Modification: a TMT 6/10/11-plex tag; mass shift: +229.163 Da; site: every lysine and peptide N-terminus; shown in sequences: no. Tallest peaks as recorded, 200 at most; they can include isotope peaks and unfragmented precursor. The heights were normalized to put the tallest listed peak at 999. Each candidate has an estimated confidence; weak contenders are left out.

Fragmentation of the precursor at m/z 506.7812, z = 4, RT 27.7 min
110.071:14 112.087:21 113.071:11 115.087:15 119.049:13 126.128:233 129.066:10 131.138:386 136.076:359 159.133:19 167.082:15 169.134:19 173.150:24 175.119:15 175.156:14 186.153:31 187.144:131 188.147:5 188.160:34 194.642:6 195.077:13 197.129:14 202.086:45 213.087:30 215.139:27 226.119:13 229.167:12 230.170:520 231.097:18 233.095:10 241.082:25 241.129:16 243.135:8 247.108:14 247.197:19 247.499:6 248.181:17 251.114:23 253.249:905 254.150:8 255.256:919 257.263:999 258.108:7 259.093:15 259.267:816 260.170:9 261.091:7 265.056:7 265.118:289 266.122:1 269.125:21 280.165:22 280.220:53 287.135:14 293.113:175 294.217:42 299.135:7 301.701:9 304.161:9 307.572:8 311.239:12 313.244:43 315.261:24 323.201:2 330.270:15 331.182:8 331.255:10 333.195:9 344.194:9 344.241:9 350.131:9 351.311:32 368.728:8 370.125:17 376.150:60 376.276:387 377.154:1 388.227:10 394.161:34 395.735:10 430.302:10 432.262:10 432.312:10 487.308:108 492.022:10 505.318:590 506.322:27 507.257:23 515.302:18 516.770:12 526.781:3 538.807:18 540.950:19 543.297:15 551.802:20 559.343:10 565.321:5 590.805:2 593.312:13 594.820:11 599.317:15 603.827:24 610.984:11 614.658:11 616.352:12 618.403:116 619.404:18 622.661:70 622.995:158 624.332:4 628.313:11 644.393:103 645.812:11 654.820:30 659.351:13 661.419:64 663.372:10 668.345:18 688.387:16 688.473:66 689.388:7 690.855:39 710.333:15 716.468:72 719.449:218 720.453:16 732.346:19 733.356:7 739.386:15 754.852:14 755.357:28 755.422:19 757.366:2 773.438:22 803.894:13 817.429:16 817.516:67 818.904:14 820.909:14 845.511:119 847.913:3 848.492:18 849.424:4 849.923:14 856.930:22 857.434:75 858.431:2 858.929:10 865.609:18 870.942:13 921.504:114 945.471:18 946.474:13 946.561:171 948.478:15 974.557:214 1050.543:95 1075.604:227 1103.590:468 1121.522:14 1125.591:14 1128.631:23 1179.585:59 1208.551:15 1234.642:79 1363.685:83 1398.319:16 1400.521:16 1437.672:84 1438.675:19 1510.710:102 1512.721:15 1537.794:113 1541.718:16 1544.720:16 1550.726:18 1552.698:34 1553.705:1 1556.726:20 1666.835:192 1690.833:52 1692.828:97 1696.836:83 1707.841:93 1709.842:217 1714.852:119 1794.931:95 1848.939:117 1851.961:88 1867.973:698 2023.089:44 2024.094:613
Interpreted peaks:
ion	m/z
y1+	376.276
y3+	661.419
y4++	395.735
y5+	921.504
y6+	1050.543
y7+	1179.585
y8++	654.820
y9+	1437.672
b1++	294.217
b2+	716.468
b3+	845.511
b4+	974.557
b5+	1103.590
b6+	1234.642
b7+	1363.685
y2-H2O+	487.308
y3-NH3+	644.393
y4-NH3+	773.438
y6-H2O++	516.770
y8-H2O++	645.812
y9-H2O++	710.333
b5-H2O++	543.297
a2+	688.473
a3+	817.516
a4+	946.561
a5+	1075.604
precursor+	2024.094
immonium R-NH3	112.087
whole tag	230.170
reporter	126.128
reporter	131.138
y9+ M+1	1438.675
Match: KEEEEMEREK (very high)
Mods: only the fixed ones | Chemical formula: C77[13C]12H149N18[15N]3O29S | Precursor error: +4.6 ppm | Explained intensity: 31% | Observed mass: 2023.096 Da | Residues whose order the peaks leave open: R8-E9

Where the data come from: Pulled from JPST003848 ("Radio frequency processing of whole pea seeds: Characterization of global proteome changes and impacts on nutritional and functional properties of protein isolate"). Organism: Lathyrus oleraceus subsp. oleraceus. Experimental condition: material: seed protein isolate. Protease for the digest: trypsin. Spectra were acquired on Q Exactive.